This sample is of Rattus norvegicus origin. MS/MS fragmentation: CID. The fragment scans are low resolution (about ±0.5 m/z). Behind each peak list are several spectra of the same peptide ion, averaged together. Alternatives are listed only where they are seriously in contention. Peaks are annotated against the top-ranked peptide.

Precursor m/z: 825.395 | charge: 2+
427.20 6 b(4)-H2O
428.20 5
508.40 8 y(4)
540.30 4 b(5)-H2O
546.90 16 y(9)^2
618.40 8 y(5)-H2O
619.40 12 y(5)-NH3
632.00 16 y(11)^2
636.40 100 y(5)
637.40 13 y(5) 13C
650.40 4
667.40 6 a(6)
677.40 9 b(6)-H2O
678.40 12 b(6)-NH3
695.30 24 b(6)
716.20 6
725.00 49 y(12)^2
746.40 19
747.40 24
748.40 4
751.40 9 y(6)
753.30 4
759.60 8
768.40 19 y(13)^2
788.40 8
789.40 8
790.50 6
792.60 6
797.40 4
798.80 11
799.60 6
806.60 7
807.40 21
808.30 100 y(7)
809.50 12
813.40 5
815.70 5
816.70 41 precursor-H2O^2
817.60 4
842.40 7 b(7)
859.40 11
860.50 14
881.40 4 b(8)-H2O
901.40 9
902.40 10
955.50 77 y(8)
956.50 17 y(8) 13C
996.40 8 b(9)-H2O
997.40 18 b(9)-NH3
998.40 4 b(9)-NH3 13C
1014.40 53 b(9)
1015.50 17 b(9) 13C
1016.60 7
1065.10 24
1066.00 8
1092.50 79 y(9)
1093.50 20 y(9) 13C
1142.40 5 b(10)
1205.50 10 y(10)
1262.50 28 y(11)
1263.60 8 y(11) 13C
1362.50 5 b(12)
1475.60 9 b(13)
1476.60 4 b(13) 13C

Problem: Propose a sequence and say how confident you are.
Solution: NSWGLHFGDQGYIR (prob. 99%)

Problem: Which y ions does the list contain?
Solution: y4, y5, y6, y7, y8, y9, y10, y11, y12 and y13.

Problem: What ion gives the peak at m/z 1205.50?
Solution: m/z 1205.50 is y(10): the last 10 residues (LHFGDQGYIR), charge 1+.

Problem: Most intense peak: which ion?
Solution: At m/z 636.40 the ion is y(5), which denotes the last 5 residues (QGYIR), charge 1+.